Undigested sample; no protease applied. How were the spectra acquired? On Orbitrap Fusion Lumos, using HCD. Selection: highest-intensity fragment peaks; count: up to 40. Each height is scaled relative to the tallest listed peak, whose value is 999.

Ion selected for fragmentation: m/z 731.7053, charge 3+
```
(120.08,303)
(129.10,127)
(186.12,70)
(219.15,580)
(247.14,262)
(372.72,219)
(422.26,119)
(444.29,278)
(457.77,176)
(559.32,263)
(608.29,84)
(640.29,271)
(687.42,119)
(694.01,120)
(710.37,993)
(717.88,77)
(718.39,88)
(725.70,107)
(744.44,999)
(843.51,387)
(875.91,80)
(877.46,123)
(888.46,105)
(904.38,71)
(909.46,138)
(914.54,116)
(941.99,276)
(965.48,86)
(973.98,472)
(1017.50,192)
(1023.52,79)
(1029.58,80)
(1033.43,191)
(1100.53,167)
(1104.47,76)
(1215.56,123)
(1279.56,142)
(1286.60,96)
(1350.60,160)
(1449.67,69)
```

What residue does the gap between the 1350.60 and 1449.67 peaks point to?
Between the peaks lies a gap of 99.07, matching valine (V), for which the residue mass is 99.07.

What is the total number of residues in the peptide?
The peptide is 20 residues long.

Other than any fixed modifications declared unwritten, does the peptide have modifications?
Yes, this peptide carries oxidation on M10.

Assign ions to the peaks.
Imm-F 120.08; GK internal 186.12; a2+ 219.15; b2+ 247.14; y7++ 372.72; y8++ 422.26; y4+ 444.29; y9++ 457.77; y5+ 559.32; b11++ 640.29; y6+ 687.42; prec-CH4SO+++ 710.37; prec-H2O+++ 725.70; y7+ 744.44; y8+ 843.51; y17-CH4SO++ 877.46; b8+ 888.46; y17++ 909.46; y9+ 914.54; y18-CH4SO++ 941.99; y18-NH3++ 965.48; y18++ 973.98; b9+ 1017.50; y19++ 1023.52; y10+ 1029.58; b10-CH4SO+ 1100.53; b11-CH4SO+ 1215.56; b11+ 1279.56; b12-CH4SO+ 1286.60; b12+ 1350.60; b13+ 1449.67

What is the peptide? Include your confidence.
1. FVEGAREVEM(+15.99)DAVGKDGRVI (prob. 0.99)

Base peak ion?
What appears at m/z 744.44 is y7+, namely the last 7 residues (GKDGRVI), charge 1+.

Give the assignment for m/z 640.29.
m/z 640.29 is due to b11++, that is, the first 11 residues (FVEGAREVEMD), charge 2+.